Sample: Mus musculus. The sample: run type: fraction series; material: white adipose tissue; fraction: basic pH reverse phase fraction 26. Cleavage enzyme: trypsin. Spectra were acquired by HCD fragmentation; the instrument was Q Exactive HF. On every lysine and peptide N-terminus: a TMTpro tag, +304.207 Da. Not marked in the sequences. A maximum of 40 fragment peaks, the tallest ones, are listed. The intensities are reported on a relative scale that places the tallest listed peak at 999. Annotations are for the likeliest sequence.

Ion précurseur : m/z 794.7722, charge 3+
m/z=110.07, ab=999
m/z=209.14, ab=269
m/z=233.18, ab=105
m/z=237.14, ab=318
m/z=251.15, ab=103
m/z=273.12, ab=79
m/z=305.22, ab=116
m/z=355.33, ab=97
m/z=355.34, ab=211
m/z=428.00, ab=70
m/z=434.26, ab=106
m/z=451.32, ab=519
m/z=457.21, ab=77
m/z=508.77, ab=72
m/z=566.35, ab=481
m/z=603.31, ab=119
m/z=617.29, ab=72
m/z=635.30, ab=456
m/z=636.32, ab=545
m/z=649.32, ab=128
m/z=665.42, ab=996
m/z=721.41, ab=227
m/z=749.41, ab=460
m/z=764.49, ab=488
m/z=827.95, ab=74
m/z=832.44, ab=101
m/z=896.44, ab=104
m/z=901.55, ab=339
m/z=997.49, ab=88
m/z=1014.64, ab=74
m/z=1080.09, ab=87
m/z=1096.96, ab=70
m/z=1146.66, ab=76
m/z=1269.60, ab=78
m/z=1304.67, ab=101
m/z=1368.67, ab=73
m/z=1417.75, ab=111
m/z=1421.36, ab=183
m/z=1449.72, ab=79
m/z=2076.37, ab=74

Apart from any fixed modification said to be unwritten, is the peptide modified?
Yes, list oxidation on M5.

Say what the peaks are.
y1 +K (451.32), y2 +D (566.35), y3 +V (665.42), y4 +V (764.49), y5 +H (901.55), y6 +I (1014.64), b1 +E (434.26), b3 +SD (636.32), b4 +I (749.41), b5 +M(ox) (896.44), b6 +T (997.49), b9 +TNG (1269.60), b10 +V (1368.67), b5-64 (832.44), b10-64 (1304.67), b11-64 (1417.75), a4 (721.41), int(HV-28) (209.14), int(HV) (237.14), int(IH) (251.15), int(TNG) (273.12), immonium H (110.07), intact tag (305.22)

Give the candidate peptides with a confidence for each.
ESDIM(ox)TTNGVIHVVDK (confidence 99%)

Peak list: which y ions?
y1, y2, y3, y4, y5 and y6.

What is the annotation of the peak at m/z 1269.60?
Peak at m/z 1269.60, assigned b9: the first 9 residues (ESDIMTTNG), charge 1+.